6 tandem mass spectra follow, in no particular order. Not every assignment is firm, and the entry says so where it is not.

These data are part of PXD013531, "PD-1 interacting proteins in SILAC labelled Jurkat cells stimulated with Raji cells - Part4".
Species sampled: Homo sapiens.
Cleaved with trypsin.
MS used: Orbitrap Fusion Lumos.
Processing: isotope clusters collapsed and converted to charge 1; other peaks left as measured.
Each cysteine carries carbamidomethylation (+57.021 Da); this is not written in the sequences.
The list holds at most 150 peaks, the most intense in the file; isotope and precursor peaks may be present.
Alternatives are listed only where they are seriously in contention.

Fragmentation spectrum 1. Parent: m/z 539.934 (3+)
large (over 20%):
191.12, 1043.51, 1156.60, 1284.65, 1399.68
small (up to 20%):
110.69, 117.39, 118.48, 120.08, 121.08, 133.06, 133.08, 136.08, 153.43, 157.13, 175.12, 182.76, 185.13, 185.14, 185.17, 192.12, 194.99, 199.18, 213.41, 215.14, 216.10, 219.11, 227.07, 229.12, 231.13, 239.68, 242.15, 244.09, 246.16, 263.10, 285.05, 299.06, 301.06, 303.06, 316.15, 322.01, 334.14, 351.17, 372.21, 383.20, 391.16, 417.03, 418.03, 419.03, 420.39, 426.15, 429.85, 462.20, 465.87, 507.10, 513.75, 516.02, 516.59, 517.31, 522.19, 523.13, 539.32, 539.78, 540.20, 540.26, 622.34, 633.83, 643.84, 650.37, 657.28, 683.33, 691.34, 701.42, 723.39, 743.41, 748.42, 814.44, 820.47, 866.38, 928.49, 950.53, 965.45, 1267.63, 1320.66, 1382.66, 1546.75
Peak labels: none made
Peptide call: none found

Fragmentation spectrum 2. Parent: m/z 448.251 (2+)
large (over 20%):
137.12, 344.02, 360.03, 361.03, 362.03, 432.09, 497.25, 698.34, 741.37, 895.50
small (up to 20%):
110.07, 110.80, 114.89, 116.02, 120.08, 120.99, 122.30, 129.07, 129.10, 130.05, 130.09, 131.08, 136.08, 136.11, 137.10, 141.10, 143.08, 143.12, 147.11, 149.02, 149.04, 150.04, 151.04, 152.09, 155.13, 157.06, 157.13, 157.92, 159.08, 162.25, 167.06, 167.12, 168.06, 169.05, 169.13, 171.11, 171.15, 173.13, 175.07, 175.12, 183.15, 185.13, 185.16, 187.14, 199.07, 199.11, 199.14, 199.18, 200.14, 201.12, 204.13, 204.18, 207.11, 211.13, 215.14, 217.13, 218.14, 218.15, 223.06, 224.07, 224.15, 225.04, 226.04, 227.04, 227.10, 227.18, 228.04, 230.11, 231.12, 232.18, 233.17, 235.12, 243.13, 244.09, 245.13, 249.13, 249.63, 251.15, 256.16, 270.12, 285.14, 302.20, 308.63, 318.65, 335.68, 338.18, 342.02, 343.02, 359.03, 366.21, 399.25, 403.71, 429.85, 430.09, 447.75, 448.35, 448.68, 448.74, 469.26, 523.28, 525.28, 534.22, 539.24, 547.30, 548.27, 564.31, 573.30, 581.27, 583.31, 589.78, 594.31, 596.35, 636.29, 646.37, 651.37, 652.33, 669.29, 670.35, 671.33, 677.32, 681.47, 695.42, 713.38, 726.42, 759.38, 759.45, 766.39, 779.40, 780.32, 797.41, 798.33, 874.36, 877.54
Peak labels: 155.13 is y1, 302.20 is y2, 399.25 is y3, 366.21 is b3, 497.25 is b4, 249.13 is b4 2+, 594.31 is b5, 741.37 is b6, 137.12 is y1-H2O, 469.26 is a4, 713.38 is a6, 895.50 is prec, 120.08 is immonium F
Peptide call: R(+10.01)QAMPFK(+8.01), 30%; alternatively anything else, 70%

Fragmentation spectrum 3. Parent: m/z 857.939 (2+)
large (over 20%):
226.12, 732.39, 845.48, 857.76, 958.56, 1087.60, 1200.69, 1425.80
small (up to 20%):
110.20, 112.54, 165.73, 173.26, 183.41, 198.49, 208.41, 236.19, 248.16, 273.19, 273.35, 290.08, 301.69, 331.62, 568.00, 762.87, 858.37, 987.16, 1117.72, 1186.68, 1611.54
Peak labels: 732.39 is y6, 845.48 is y7, 958.56 is y8, 1087.60 is y9, 1200.69 is y10, 1425.80 is y12, 290.08 is b2, 226.12 is internal PQ
Peptide call: ECPQLELLDLAFTR(+10.01), 90%
Modified residues: a heavy SILAC label on R14
Calculated monoisotopic mass: 1713.8635 Da

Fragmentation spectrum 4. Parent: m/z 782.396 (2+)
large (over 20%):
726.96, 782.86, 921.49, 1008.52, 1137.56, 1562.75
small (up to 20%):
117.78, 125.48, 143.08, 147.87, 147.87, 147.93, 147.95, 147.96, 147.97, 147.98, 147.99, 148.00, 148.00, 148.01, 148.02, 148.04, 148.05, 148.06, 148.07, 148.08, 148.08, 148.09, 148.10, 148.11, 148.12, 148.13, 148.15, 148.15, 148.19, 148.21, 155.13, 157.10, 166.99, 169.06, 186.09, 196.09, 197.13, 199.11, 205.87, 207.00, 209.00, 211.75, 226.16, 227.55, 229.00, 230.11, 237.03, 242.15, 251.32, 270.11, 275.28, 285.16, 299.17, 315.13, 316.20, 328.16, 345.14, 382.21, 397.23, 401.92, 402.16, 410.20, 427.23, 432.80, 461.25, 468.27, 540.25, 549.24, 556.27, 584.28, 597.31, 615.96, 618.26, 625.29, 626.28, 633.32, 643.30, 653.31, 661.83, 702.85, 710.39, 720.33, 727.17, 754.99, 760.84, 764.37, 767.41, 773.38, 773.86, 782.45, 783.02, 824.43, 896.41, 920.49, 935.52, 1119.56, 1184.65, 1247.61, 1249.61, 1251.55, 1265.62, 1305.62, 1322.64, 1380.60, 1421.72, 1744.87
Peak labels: 155.13 is y1, 226.16 is y2, 397.23 is y4, 468.27 is y5, 597.31 is y6, 710.39 is y7, 767.41 is y8, 824.43 is y9, 921.49 is y10, 461.25 is y10 2+, 1008.52 is y11, 1137.56 is y12, 1265.62 is y13, 633.32 is y13 2+, 1322.64 is y14, 661.83 is y14 2+, 1421.72 is y15, 143.08 is b2, 242.15 is b3, 299.17 is b4, 427.23 is b5, 556.27 is b6, 643.30 is b7, 1119.56 is y12-H2O, 1247.61 is y13-H2O, 1305.62 is y14-NH3, 653.31 is y14-NH3 2+, 702.85 is y15-NH3 2+, 410.20 is b5-NH3, 625.29 is b7-H2O, 626.28 is b7-NH3, 157.10 is internal VG, 186.09 is internal GQ, 285.16 is internal VGQ, 315.13 is internal GQE, 345.14 is internal QES, 402.16 is internal GQES
Peptide call: AAVGQESPGGLEAGNAK(+8.01), 99%
Modified residues: a heavy SILAC label on K17
Calculated monoisotopic mass: 1562.7780 Da

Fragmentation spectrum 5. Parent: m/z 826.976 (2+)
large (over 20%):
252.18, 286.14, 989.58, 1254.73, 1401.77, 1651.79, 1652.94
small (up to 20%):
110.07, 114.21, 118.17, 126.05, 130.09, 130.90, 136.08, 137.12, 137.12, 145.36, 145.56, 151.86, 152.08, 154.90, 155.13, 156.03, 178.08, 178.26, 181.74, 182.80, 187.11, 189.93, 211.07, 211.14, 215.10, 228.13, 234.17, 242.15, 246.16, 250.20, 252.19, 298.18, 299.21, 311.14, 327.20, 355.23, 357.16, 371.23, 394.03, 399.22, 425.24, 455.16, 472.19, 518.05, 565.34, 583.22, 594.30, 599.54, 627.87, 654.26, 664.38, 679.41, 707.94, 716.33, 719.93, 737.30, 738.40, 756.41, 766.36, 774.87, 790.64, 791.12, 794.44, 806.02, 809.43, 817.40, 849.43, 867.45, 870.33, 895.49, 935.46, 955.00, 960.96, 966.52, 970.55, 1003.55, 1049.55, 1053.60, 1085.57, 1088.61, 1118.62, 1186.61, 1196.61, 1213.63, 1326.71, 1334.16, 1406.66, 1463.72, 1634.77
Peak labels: 155.13 is y1, 252.18 is y2, 565.34 is y5, 989.58 is y9, 1118.62 is y10, 1254.73 is y11, 627.87 is y11 2+, 719.93 is y13 2+, 215.10 is b2, 286.14 is b3, 399.22 is b4, 664.38 is b6, 1088.61 is b10, 1401.77 is b13, 137.12 is y1-H2O, 234.17 is y2-H2O, 187.11 is a2, 371.23 is a4, 1652.94 is prec, 425.24 is internal PLVD
Peptide call: DVAIK(+8.01)EPLVDVVDPK(+8.01), 99%
Modified residues: a heavy SILAC label on K5 and a heavy SILAC label on K15
Calculated monoisotopic mass: 1651.9367 Da

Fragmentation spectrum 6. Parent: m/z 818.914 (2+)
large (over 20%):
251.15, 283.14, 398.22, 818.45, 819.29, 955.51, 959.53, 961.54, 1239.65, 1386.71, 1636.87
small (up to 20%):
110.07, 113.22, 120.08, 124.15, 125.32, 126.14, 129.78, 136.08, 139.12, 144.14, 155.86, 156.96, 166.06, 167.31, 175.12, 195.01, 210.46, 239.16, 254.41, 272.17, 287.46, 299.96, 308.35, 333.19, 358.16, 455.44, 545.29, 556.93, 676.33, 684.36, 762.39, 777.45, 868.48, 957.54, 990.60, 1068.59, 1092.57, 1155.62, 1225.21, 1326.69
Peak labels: 684.36 is y6, 868.48 is y8, 955.51 is y9, 1068.59 is y10, 1155.62 is y11, 1326.69 is y13, 283.14 is a2, 120.08 is immonium F, 136.08 is immonium Y
Peptide call: FYGNSLSAILEGEAR(+10.01), 90%
Modified residues: a heavy SILAC label on R15
Calculated monoisotopic mass: 1635.8132 Da